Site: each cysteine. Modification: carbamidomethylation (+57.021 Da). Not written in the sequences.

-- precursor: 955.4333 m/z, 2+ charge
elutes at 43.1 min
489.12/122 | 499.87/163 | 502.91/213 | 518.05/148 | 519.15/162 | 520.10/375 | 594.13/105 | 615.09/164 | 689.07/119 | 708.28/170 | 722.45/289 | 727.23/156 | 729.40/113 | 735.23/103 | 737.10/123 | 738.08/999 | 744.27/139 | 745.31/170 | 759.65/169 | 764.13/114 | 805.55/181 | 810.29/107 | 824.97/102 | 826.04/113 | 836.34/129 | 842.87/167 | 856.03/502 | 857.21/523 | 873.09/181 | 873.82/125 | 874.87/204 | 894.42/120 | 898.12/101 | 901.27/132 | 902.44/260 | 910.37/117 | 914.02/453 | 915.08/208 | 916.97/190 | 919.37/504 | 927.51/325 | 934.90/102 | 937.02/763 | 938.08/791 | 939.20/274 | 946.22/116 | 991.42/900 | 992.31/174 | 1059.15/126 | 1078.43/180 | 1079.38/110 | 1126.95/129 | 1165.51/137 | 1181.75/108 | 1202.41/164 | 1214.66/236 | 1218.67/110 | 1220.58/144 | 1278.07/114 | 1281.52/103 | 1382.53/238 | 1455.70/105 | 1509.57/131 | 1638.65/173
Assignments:
- y5, 708.28
- y7, 894.42
- y8, 991.42
- y9, 1078.43
- y10, 1165.51
- y13, 1509.57
- b7, 745.31
- b9, 919.37
- b12, 1202.41
- b15, 1638.65
- b7-H2O, 727.23
- b9-H2O, 901.27
- b9-NH3, 902.44
- y8 M+1, 992.31
- y9 M+1, 1079.38
Top hit: VSDVQTDSSPGECIYPR, 0.90
Molecular formula: C79H124N22O31S | Calculated monoisotopic mass: 1908.8524 Da | Cleavages seen: 7 of 16 | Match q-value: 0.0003

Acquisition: The proteins underwent trypsin digestion. Fragmentation was carried out by CID. Fragment tolerance: 0.5 m/z.